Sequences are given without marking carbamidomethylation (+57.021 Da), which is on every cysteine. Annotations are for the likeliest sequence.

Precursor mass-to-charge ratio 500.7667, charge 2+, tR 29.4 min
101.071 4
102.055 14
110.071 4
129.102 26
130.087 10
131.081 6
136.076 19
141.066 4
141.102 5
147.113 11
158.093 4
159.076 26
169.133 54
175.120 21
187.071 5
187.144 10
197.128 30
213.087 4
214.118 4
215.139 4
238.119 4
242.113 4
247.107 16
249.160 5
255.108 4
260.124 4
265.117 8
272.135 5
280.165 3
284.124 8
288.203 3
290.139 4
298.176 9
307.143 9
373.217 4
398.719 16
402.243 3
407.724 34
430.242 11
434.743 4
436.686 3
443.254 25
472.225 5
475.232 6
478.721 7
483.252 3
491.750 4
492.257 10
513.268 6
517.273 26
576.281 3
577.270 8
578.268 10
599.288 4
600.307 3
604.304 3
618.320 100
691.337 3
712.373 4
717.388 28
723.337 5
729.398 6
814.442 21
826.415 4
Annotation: 175.120 [y1 +R], 402.243 [y3 +LN], 729.398 [y6 +NNV], 443.254 [y7++ +R], 272.135 [b2 +DR], 599.288 [b5 +NNV], 712.373 [b6 +L], 826.415 [b7 +N], 158.093 [y1-NH3], 434.743 [y7-NH3++], 255.108 [b2-NH3], 492.257 [prec-NH3++]
Peptide matches:
  DRNNVLNR [good]
Formula: C39H69N17O14 | Mass error: -2.1 ppm | Matched intensity: 13% | Bond coverage: 5 of 7 | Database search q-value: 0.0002 | Protein: Inactive phospholipid phosphatase 7 (Plpp7, Q91WB2) | Protein positions: 12-19 | Organism: Mus musculus | Measured neutral mass: 999.519 Da
Probably mixed in: DAPVTSGPTR/2 at m/z 500.76, with 187.071 [b2], 284.124 [b3], 373.217 [y3], 430.242 [y4], 517.273 [y5], 618.320 [y6], 717.388 [y7], 814.442 [y8]

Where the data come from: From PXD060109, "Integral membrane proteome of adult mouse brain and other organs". The sample was sourced from Mus musculus. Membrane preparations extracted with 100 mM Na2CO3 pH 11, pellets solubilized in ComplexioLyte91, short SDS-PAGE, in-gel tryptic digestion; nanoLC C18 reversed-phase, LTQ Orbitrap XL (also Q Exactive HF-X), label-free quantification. Sample details: genotype: wild type; material: skeletal muscle; extract: integral membrane fraction (carbonate-extracted); time: adult. Protein digestion was performed with trypsin.